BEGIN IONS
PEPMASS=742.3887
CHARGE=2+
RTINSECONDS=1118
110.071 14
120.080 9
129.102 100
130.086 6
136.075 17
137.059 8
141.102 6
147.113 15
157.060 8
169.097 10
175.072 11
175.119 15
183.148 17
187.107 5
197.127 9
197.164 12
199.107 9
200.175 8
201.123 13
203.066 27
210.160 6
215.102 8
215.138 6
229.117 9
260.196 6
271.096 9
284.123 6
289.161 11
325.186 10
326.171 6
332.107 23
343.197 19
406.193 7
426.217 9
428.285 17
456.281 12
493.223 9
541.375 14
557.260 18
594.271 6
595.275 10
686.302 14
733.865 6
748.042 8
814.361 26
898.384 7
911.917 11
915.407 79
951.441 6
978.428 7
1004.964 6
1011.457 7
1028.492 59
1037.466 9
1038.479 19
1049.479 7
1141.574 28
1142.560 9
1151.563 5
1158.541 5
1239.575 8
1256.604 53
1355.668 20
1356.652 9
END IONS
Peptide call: KVDILTQEMHNR
Assignment confidence: firm, 99%
Elemental formula: C62H106N20O20S
Calculated monoisotopic mass: 1482.7613 Da
Mass error: +1.0 ppm
Share of listed intensity explained: 52%
Bonds covered: 11 of 11
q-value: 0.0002
Source protein: RNA helicase (PF3D7_1468700, Q8IKF0)
Observed mass: 1482.763 Da
Residues whose order the peaks leave open: none
Fragment matches: 110.07 imm. H; 175.12 y1; 187.11 VD-28 internal; 197.13 LT-18 internal; 200.18 a2; 201.12 DI-28 internal; 210.16 b2-18; 215.10 VD internal; 215.14 LT internal; 229.12 DI internal; 289.16 y2; 325.19 b3-18; 326.17 b3-17; 343.20 b3; 426.22 y3; 428.29 a4; 456.28 b4; 557.26 y4; 686.30 y5; 814.36 y6; 898.38 y7-17; 915.41 y7; 1011.46 y8-17; 1028.49 y8; 1141.57 y9; 1239.58 y10-17; 1256.60 y10; 1355.67 y11

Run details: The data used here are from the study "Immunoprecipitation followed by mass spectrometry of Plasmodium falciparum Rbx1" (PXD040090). Material from Plasmodium falciparum 3D7 was analysed. Interaction partners of the Plasmodium falciparum RING-box protein Rbx1 were identified by Myc-Trap immunoprecipitation from parasites episomally expressing myc-tagged PfRbx1. Wild type D10 parasites processed the same way served as the control, with three experiments each. Experimental condition: genotype: episomal PfRbx1-myc expression; treatment: Myc-Trap immunoprecipitation; extract: anti-Myc immunoprecipitate eluate. The digesting enzyme was trypsin. Tandem mass spectra were obtained on Q Exactive HF by means of HCD fragmentation.